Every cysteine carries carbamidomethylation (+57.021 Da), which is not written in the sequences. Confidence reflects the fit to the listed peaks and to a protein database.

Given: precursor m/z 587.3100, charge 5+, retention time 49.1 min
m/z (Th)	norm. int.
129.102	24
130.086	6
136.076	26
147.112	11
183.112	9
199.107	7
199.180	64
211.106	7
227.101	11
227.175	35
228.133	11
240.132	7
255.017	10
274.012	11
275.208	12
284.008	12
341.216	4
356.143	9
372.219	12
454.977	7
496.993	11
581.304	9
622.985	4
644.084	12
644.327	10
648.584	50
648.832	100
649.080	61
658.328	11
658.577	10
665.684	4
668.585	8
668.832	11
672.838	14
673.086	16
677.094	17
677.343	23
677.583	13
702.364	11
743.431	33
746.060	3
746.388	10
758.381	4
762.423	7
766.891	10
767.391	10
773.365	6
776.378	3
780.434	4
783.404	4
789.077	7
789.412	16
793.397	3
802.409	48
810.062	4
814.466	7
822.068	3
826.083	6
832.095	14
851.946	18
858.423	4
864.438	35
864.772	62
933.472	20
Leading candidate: ILNPEEIEKYVAEIEKEKEENEKK as its M+1 isotope [90%]
Mods: none; Elemental formula: C129H211N31O46; Matched intensity: 46%; Bonds covered: 14 of 23; Source protein: Proteasome subunit alpha type-7 (PSMA7, O14818); Protein positions: 219-242; Taxon: Homo sapiens; Neutral mass: 2931.514 Da (M+1 peak)
Fragment matches: y1-H2O = 129.102, y1-NH3 = 130.086, imm(Y) = 136.076, y1 = 147.112, a2 = 199.180, b2 = 227.175, y2 = 275.208, b3 = 341.216, int PEE = 356.143, y9++ = 581.304, y11++ = 702.364, y18+++ = 746.060, y18+++ iso1 = 746.388, y12++ = 766.891, y12++ iso1 = 767.391, y6 = 776.378, y19+++ = 789.077, y19+++ iso1 = 789.412, y13-H2O++ = 793.397, y13++ = 802.409, y20+++ = 832.095, y14++ = 851.946, y21+++ = 864.438, y21+++ iso1 = 864.772, y15++ = 933.472

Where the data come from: This sample is of Homo sapiens origin. The peptides result from digestion with trypsin. Fragmentation by HCD.